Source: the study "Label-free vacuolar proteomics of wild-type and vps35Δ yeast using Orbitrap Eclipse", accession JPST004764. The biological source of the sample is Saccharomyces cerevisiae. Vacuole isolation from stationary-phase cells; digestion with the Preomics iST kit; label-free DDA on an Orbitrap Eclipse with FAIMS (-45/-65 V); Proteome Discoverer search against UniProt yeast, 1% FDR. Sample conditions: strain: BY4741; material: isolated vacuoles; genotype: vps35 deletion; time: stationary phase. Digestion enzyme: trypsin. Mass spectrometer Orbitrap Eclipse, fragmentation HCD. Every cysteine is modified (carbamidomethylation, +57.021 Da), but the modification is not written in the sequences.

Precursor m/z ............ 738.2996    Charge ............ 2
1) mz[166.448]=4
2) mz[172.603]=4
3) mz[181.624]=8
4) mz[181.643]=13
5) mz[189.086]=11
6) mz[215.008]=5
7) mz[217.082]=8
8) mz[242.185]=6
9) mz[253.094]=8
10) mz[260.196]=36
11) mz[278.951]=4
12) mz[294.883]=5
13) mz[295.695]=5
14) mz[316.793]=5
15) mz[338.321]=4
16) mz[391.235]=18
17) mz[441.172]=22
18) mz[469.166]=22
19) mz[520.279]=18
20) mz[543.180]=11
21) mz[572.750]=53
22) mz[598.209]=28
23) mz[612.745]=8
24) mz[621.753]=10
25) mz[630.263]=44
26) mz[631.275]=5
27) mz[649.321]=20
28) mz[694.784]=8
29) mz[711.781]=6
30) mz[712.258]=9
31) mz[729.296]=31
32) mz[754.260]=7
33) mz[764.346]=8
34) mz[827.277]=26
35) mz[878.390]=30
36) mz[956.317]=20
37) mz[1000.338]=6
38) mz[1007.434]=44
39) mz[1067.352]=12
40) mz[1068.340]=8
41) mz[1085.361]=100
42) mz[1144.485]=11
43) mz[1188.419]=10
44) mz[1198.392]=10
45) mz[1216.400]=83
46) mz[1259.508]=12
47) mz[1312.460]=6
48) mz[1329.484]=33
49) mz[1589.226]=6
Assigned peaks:
189.086  a2
217.082  b2
242.185  y2-H2O
253.094  internal-DH
260.196  y2
391.235  y3
441.172  a4
469.166  b4
520.279  y4
543.180  b9++
572.750  y9++
598.209  b5
621.753  y10-NH3++
630.263  y10++
649.321  y5
694.784  y11++
712.258  b6
729.296  parent-H2O++
764.346  y6
827.277  b7
878.390  y7
956.317  b8
1007.434  y8
1067.352  b9-H2O
1068.340  b9-NH3
1085.361  b9
1144.485  y9
1198.392  b10-H2O
1216.400  b10
1259.508  y10
1312.460  b11-NH3
1329.484  b11
Best match: SEDHENDEEMIK
Certainty: 99%
Formula: C58H90N16O27S
Calculated monoisotopic mass: 1474.5882 Da
Error: -2.4 ppm
Share of listed intensity explained: 88%
Bonds covered: 11 of 11
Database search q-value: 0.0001
Protein match: Intermembrane lipid transfer protein VPS13 (VPS13, Q07878)
Order not fixed by the main ion series: none